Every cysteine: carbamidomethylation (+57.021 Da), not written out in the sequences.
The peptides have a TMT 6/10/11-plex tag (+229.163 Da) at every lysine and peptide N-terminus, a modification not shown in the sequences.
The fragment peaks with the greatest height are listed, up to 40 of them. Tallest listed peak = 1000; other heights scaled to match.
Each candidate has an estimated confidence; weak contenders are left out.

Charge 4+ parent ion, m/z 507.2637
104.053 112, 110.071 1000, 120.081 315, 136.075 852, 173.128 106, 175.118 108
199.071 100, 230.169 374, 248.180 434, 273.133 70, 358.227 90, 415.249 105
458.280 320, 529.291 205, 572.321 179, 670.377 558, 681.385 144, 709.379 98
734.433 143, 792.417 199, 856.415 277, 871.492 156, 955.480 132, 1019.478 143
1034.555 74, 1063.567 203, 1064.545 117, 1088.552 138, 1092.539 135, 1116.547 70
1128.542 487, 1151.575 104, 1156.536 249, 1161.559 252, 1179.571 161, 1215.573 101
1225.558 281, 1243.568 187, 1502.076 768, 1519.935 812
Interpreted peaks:
- 670.377: y3 +YMK
- 458.280: b2 +ID
- 572.321: b3 +N
- 709.379: b4 +H
- 856.415: b5 +M[Oxidation]
- 1019.478: b6 +Y
- 1156.536: b7 +H
- 1243.568: b8 +S
- 792.417: b5-CH4SO
- 955.480: b6-CH4SO
- 1092.539: b7-CH4SO
- 1179.571: b8-CH4SO
- 1225.558: b8-H2O
- 681.385: a4
- 1128.542: a7
- 1215.573: a8
- 104.053: M immonium
- 110.071: H immonium
- 136.075: Y immonium
- 230.169: intact tag
Interpretation: IDNHM[Oxidation]YHSLYMK (prob. 99%)
PTMs: oxidation on M5
Elemental formula: C85[13C]8H142N20[15N]2O24S2
Explained intensity: 58%
Backbone bonds with an ion: 8 of 11
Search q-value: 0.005
From protein: Ribosomal protein L19 (NEMVEDRAFT_v1g248539, A7T1P0)
Protein's organism: Nematostella vectensis
Precursor neutral mass: 2025.026 Da
Order taken from the database: I1-D2, Y10-K12

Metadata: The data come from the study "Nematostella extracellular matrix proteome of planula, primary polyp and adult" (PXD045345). Organism(s): Nematostella vectensis. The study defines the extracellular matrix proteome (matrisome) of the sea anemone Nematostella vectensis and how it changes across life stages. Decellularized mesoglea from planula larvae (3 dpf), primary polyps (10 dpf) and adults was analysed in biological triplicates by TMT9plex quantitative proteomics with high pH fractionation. The sample: material: decellularized mesoglea (extracellular matrix). Proteolytic enzyme: trypsin. Measurements were performed with Q Exactive as the instrument.